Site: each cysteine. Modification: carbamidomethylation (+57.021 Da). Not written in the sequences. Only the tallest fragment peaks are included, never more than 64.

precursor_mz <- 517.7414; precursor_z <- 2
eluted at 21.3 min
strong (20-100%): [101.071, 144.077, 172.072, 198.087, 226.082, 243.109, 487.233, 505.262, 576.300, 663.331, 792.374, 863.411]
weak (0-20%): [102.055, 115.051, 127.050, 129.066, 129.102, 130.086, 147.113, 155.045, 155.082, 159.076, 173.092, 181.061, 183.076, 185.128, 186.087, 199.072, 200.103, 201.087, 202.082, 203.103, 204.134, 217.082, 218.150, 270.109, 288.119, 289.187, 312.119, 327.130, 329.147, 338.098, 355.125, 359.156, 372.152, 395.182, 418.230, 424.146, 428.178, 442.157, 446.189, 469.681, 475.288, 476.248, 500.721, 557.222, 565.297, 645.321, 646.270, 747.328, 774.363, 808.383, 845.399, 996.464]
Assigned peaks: {"y1 +K": 147.11, "y2 +A": 218.15, "y3 +A": 289.19, "y4 +E": 418.23, "y5 +S": 505.26, "y6 +A": 576.30, "y7 +S": 663.33, "y8 +E": 792.37, "y9 +A": 863.41, "b1 +[Carbamyl]-Q": 172.07, "b2 +A": 243.11, "b3 +E": 372.15, "y1-H2O": 129.10, "y1-NH3": 130.09, "y7-H2O": 645.32, "y8-H2O": 774.36, "y9-H2O": 845.40, "b2-NH3": 226.08, "b3-NH3": 355.13, "b4-NH3": 442.16, "a1": 144.08, "SA internal": 159.08, "AE-CO internal": 173.09, "AE-H2O internal": 183.08, "ES-H2O internal": 199.07, "AE internal": 201.09, "ES internal": 217.08, "AES-H2O internal": 270.11, "AES internal": 288.12, "AESA internal": 359.16, "immonium Q": 101.07, "immonium E": 102.06}
Matches:
* [Carbamyl]-QAESASEAAK (0.99)
Modifications: carbamylation on the N-terminus
Chemical formula: C40H67N13O19
Calculated mass: 1033.4676 Da
Mass error: +0.6 ppm
Bonds covered: 9 of 9
Species: Homo sapiens
Neutral mass: 1033.468 Da
Stretches of unproven order: none

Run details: Material from Homo sapiens was analysed. The sample: material: cells; strain: 143B.TK- and its rho0 derivative (mixed); method: SILAC labelling, Q Exactive; silac mix: rho0 cells versus parental 143B.TK- cells. Proteolysis: trypsin. Fragment ions were generated by HCD.